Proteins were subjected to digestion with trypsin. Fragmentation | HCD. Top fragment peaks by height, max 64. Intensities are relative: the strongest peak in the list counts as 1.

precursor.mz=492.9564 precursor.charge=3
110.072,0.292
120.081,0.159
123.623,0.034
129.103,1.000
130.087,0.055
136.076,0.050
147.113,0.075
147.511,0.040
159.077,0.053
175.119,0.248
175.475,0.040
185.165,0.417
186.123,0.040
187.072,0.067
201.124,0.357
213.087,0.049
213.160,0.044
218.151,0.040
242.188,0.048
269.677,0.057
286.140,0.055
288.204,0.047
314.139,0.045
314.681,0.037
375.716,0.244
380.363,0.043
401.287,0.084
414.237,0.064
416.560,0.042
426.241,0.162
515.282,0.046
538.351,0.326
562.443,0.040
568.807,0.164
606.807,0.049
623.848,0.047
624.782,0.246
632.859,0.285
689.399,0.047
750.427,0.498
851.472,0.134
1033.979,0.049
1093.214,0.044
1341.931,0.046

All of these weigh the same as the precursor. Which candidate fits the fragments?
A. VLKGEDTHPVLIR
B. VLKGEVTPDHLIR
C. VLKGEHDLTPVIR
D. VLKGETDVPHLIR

Selected: B, VLKGEVTPDHLIR.

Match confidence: 99%
Fragment ions: y6 = 750.427 | a2 = 185.165 | int. VT = 201.124 | y4 = 538.351 | immonium H = 110.072 | y11(2+) = 632.859 | y1 = 175.119 | y6(2+) = 375.716 | y10(2+) = 568.807 | y7(2+) = 426.241 | y7 = 851.472 | y3 = 401.287 | int. GE = 187.072 | int. KGEV = 414.237 | y4(2+) = 269.677 | int. GEV = 286.140 | int. GE-CO = 159.077 | int. PD = 213.087 | int. LK = 242.188 | y11-H2O(2+) = 623.848 | y2 = 288.204 | y12(2+) = 689.399 | b2 = 213.160 | int. KG = 186.123